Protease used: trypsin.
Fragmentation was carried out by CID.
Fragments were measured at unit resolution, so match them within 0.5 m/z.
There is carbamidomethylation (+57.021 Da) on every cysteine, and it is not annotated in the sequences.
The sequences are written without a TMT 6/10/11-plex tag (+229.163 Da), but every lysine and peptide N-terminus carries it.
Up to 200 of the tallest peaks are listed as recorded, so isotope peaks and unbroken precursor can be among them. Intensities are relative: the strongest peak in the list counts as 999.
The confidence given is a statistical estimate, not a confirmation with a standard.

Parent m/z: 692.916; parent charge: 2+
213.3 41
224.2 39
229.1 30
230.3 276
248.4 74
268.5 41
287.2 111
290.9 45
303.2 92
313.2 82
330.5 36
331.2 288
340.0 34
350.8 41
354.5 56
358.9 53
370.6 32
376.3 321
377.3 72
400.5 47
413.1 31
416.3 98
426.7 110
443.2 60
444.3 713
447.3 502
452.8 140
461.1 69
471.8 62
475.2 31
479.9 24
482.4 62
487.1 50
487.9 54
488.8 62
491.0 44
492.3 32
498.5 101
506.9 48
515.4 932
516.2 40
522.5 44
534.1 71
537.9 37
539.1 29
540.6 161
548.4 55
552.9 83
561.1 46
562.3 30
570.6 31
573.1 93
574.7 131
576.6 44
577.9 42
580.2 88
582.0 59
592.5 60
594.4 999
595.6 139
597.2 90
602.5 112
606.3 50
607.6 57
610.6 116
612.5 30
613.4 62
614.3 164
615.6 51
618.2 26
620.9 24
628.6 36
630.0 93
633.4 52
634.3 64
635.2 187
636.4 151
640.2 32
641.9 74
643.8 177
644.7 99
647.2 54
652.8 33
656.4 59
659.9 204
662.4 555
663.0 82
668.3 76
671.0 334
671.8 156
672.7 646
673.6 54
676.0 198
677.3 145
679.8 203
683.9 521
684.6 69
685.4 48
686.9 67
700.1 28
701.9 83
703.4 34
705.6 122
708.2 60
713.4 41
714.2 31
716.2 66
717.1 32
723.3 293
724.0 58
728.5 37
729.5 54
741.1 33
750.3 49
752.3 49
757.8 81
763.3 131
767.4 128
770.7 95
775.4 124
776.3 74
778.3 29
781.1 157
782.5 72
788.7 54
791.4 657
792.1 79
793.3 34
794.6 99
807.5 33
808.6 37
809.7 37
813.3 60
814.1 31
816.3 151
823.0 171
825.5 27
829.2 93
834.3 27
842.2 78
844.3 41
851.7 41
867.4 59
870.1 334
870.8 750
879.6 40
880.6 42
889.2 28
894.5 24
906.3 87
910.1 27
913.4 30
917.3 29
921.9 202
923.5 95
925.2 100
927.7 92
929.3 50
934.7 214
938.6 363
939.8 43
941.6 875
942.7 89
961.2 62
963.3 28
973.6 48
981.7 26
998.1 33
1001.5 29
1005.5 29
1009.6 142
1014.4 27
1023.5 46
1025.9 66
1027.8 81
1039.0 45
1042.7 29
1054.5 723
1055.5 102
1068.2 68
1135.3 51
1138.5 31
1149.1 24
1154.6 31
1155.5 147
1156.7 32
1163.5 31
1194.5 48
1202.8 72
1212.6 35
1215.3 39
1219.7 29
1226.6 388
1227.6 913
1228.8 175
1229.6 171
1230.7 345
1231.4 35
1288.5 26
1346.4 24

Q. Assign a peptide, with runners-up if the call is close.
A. TLAFEFAK, secure

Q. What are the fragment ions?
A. y1+ 376.3, y2+ 447.3, y3+ 594.4, y4+ 723.3, y6+ 941.6, y7+ 1054.5, b1+ 331.2, b2+ 444.3, b3+ 515.4, b4+ 662.4, b5+ 791.4, b6+ 938.6, b7+ 1009.6, y6-H2O+ 923.5, a1+ 303.2, a2+ 416.3, p-H2O++ 683.9, y1+ isotope 377.3, b3+ isotope 516.2, y6+ isotope 942.7, y7+ isotope 1055.5